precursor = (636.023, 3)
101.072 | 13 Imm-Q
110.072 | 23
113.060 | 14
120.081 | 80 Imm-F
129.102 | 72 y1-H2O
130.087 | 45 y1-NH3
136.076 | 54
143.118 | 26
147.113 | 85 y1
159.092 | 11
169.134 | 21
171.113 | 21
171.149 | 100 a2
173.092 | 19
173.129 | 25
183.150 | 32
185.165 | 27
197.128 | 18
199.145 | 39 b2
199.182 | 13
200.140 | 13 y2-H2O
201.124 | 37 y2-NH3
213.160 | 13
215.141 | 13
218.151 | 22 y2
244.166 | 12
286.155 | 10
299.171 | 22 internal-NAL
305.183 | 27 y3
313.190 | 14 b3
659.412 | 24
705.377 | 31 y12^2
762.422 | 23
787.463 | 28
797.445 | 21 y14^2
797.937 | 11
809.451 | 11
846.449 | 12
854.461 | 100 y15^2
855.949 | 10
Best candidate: VVNALEAQNRIFFVSAK, fairly high, 90%
Bond coverage: 6 of 16 | Species: Homo sapiens | Stretches of unproven order: A4-L5, E6-V14

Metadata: The biological material was derived from Homo sapiens. Sample conditions: method: Q Exactive, LC-MS/MS. Digestion: trypsin. The peptide ions were fragmented by HCD.